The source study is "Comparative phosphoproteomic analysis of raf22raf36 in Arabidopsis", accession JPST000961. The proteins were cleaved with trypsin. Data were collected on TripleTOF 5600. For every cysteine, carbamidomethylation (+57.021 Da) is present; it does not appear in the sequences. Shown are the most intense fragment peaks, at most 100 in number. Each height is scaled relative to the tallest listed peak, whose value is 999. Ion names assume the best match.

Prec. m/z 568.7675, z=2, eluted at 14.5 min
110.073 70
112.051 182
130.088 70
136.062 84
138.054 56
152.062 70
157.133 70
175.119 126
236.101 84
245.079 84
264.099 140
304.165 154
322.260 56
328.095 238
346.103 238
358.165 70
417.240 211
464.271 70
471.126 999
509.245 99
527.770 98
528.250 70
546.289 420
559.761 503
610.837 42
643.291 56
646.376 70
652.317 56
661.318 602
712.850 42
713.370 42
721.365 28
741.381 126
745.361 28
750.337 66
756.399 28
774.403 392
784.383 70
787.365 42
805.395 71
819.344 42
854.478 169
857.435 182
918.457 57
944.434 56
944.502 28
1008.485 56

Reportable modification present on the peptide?
Yes, this peptide carries oxidation on M3.

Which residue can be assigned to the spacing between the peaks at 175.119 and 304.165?
The observed gap, 129.046, agrees with the residue mass of glutamate (E), 129.043.

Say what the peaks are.
y1 +R at 175.119, y2 +E at 304.165, y4 +EI at 546.289, y5 +D at 661.318, y6 +L at 774.403, y6-H2O at 756.399, y7-CH4SO at 857.435, parent-H2O^2 at 559.761, DE internal at 245.079, LDE internal at 358.165

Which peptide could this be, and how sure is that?
#1 QSM(+15.99)LDEIER: 0.99

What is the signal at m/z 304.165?
The identity of the m/z 304.165 peak is y2: the last 2 residues (ER), charge 1+.

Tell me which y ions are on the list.
y1, y2, y4, y5 and y6.